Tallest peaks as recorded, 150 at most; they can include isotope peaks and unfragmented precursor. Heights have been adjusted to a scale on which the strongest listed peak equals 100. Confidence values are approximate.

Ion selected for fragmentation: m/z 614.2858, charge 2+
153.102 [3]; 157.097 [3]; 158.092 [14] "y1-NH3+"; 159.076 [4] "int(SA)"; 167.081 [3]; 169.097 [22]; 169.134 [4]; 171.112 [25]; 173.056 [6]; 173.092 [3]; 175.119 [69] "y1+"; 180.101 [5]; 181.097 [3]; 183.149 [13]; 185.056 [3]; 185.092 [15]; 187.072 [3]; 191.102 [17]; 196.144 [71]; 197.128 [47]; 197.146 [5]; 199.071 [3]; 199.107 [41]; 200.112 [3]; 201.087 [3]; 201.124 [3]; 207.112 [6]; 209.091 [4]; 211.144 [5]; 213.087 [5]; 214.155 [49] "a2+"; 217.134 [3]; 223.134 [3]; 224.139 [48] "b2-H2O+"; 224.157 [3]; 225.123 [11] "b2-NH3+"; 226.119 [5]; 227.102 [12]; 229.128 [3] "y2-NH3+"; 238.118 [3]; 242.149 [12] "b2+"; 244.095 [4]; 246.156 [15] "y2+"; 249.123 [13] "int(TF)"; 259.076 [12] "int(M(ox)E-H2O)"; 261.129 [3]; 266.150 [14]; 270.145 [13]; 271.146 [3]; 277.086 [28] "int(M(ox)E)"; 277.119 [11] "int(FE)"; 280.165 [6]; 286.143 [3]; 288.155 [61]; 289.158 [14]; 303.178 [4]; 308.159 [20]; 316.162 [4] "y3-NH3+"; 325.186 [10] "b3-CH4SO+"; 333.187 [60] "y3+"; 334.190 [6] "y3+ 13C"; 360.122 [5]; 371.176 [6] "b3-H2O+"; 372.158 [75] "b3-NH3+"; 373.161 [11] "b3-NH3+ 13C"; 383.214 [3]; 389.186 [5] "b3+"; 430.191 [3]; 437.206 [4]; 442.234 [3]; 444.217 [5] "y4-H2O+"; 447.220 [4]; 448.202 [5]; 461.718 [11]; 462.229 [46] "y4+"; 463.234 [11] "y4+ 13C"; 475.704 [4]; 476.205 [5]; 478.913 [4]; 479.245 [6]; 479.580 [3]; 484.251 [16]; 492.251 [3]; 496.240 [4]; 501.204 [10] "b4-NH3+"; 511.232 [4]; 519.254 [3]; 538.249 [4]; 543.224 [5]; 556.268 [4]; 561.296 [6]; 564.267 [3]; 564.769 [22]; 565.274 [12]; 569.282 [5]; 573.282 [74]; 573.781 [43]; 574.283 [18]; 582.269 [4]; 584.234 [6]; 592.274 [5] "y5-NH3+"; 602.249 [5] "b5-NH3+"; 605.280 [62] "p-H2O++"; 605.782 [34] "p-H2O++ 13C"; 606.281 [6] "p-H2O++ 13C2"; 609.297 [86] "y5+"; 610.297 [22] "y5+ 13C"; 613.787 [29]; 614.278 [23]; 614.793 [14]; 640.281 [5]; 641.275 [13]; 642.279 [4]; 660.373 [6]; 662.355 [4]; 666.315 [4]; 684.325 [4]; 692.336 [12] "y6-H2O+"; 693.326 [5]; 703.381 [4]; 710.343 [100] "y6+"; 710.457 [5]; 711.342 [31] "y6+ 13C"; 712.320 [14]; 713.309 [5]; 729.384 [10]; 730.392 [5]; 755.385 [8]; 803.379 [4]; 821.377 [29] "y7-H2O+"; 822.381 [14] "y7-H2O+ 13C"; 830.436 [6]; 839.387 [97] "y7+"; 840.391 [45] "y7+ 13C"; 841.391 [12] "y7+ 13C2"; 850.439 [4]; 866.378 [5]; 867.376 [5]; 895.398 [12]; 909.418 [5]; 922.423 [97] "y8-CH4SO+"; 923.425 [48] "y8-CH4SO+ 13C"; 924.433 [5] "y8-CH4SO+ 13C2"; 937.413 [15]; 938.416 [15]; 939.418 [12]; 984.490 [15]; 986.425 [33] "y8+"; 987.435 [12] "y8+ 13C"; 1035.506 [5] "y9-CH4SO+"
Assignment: QLM(ox)ETFESAR
Estimated confidence: 99%
Modified residues: oxidation on M3; Molecular formula: C51H82N14O19S; Share of listed intensity explained: 55%; Protein: Isobutyryl-CoA dehydrogenase (SPO0693, Q5LVK7); Neutral mass: 1226.557 Da

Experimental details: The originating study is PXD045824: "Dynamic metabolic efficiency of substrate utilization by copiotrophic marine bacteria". Species listed for the study: Alteromonas macleodii and Ruegeria pomeroyi DSS-3. The sample: strain: DSS-3; material: cells; medium: acetate. Digestion: trypsin. For these measurements the instrument was Orbitrap Fusion.